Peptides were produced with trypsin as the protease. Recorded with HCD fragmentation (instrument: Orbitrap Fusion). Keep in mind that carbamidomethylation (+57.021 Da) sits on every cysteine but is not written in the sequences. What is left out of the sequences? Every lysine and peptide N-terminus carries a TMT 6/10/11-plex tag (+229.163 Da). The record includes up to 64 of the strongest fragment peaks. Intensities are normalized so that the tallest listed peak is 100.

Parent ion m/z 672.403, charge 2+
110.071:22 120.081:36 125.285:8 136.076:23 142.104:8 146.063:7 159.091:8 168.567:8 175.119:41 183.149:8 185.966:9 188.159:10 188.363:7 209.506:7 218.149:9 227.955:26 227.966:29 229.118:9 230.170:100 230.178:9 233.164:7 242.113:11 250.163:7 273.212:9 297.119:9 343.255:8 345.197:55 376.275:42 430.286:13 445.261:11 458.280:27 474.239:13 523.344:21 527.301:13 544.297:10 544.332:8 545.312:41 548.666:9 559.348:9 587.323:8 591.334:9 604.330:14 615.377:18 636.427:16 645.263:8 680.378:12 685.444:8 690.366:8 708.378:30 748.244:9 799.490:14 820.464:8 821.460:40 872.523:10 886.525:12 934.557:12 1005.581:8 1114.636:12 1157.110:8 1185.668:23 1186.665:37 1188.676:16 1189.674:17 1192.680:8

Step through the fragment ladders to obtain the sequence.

Precursor m/z = 672.403, charge = 2+, neutral mass = 1342.791 Da.

y ions, from the C-terminus, starting at water plus a proton (19.018):
y1 376.275: +357.257 = K(+229.16)
y2 523.344: +147.069 = F
y3 636.427: +113.083 = L/I
y4 799.490: +163.063 = Y
y5 886.525: +87.035 = S
MH+ exceeds the last y ion by 457.27, corresponding to a gap that could be D + L/I, or E + V, or M + P, after taking off the terminal +229.16

b series, read from the N-terminus, beginning at a proton (1.007):
b1 345.197: +344.190 = D with the terminal +229.16
b2 458.280: +113.083 = L/I
b3 545.312: +87.032 = S
b4 708.378: +163.066 = Y
b5 821.460: +113.082 = L/I
Going from the last b ion to the whole peptide (MH+ minus water): 504.33 = a gap that could be F + K(+229.16)

This spectrum was matched to DLSYLFK, which has a computed mass of 1342.790 Da. These steps cannot tell L from I.

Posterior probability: 0.99
Fragment annotation: imm(F) 120.081; imm(Y) 136.076; tag ion 230.170; b1 345.197; y1 376.275; a2 430.286; b2 458.280; y2 523.344; b3-H2O 527.301; b3 545.312; y3 636.427; a4 680.378; b4-H2O 690.366; b4 708.378; y4 799.490; b5 821.460; y5 886.525